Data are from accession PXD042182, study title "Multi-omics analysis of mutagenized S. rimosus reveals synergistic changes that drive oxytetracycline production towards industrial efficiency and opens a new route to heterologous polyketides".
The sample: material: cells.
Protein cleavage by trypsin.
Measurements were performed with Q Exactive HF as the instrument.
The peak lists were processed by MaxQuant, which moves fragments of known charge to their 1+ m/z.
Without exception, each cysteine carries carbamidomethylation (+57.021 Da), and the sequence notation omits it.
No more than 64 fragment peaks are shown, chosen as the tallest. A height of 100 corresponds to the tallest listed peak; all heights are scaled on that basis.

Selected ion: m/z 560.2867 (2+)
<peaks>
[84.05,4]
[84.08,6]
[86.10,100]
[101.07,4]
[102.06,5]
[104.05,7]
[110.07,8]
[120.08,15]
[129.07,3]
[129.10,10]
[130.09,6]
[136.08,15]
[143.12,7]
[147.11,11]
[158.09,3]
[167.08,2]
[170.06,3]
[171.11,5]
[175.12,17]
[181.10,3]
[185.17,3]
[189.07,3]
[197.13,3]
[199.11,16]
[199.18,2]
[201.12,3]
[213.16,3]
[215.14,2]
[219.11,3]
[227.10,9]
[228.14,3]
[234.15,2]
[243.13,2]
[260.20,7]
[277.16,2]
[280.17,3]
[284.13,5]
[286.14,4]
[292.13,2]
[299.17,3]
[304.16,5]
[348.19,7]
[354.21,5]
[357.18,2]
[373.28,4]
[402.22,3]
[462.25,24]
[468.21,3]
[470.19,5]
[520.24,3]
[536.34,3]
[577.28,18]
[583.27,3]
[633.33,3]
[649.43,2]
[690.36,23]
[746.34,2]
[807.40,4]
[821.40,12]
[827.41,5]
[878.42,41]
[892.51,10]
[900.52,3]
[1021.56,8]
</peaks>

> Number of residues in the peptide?
Its length is 11 residues.

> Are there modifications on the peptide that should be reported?
No reportable modification.

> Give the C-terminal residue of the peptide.
Arginine, written R.

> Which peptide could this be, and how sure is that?
1. AGLGMLDGMVR - 0.99

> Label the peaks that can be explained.
86.10: immonium L/I, 101.07: a2, 104.05: immonium M, 129.07: b2, 143.12: internal GL-CO, 158.09: y1-NH3, 171.11: internal GL, 175.12: y1, 189.07: internal GM, 228.14: internal GLG, 286.14: internal LDG, 299.17: b4, 462.25: y4, 577.28: y5, 690.36: y6, 821.40: y7, 878.42: y8